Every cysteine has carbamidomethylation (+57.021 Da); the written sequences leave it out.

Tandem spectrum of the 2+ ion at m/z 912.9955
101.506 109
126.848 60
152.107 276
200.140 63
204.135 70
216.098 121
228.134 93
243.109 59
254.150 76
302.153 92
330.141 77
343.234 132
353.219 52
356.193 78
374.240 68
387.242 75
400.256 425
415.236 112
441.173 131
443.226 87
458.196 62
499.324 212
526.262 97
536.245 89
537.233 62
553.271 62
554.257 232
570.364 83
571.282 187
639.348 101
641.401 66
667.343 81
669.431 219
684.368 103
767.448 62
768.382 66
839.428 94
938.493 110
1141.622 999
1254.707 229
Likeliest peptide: GASQNIIPSSTGAAK[+68.0262]AVGK
ID confidence: probable
Precursor mass error: +1.3 ppm
Matched intensity: 54%
Cleavages seen: 8 of 18
Residues whose order the peaks leave open: G1-S3, Q4-N5, P8-A13, A16-V17, G18-K19
Ions assigned:
101.506 109 ?
126.848 60 ?
152.107 276 ?
200.140 63 int NI-CO
204.135 70 y2
216.098 121 b3
228.134 93 int NI
243.109 59 int QN
254.150 76 ?
302.153 92 ?
330.141 77 int SQN
343.234 132 ?
353.219 52 ?
356.193 78 int QNI
374.240 68 y4
387.242 75 ?
400.256 425 ?
415.236 112 ?
441.173 131 b5-NH3
443.226 87 int SQNI
458.196 62 b5
499.324 212 ?
526.262 97 ?
536.245 89 ?
537.233 62 ?
553.271 62 b6-H2O
554.257 232 b6-NH3
570.364 83 y5
571.282 187 b6
639.348 101 ?
641.401 66 y6
667.343 81 b7-NH3
669.431 219 ?
684.368 103 b7
767.448 62 ?
768.382 66 ?
839.428 94 ?
938.493 110 ?
1141.622 999 y12
1254.707 229 y13

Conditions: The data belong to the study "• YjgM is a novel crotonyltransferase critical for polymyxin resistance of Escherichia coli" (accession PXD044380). This one is from Escherichia coli. Whole-cell protein digested with trypsin; crotonyl-lysine peptides enriched with anti-crotonyl resin; nanoLC on a 15 cm C18 column with a 40 min gradient; NSI Q Exactive Plus MS/MS. Recorded for this sample: material: whole-cell protein; genotype: wild type; extract: crotonyl-lysine peptide enrichment. For digestion, trypsin was used. Fragmentation = HCD.